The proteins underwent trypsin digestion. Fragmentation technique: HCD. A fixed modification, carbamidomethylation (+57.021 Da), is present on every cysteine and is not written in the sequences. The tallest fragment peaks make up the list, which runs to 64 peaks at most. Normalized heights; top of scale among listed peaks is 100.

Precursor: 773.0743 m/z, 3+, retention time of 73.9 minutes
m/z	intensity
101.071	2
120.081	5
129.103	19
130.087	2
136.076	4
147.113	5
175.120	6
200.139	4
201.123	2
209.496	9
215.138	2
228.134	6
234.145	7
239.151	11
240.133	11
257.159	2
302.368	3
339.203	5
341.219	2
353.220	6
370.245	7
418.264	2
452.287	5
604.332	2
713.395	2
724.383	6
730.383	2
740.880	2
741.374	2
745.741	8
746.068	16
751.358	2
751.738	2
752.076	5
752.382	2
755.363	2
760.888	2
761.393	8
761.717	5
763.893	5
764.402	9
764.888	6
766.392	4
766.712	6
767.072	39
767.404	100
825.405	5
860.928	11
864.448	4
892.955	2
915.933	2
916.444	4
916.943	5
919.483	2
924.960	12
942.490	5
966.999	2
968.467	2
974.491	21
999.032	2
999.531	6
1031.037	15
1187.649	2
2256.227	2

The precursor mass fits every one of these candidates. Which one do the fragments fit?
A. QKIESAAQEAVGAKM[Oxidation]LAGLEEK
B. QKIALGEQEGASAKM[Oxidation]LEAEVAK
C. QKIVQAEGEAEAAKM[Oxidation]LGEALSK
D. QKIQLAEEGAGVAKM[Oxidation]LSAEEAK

QKIVQAEGEAEAAKM[Oxidation]LGEALSK, labeled C.

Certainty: 0.99
Peak labels: 101.071 = a1; 120.081 = b2-H2O++; 129.103 = y1-H2O; 130.087 = y1-NH3; 147.113 = y1; 200.139 = int. AK; 201.123 = y4-NH3++; 228.134 = int. VQ; 234.145 = y2; 239.151 = b2-H2O; 240.133 = b2-NH3; 257.159 = b2; 341.219 = int. IVQ; 353.220 = b3-NH3; 370.245 = b3; 418.264 = y4; 452.287 = b4-NH3; 604.332 = y6; 751.738 = precursor-CH4SO+++; 752.382 = y15-NH3++; 760.888 = y15++; 767.072 = precursor-H2O+++; 767.404 = precursor-NH3+++; 825.405 = y16++; 860.928 = y17++; 864.448 = y8; 892.955 = y18-CH4SO++; 916.444 = y18-NH3++; 916.943 = y18-NH3++ 13C; 924.960 = y18++; 942.490 = y19-CH4SO++; 974.491 = y19++; 999.032 = y20-CH4SO++; 1031.037 = y20++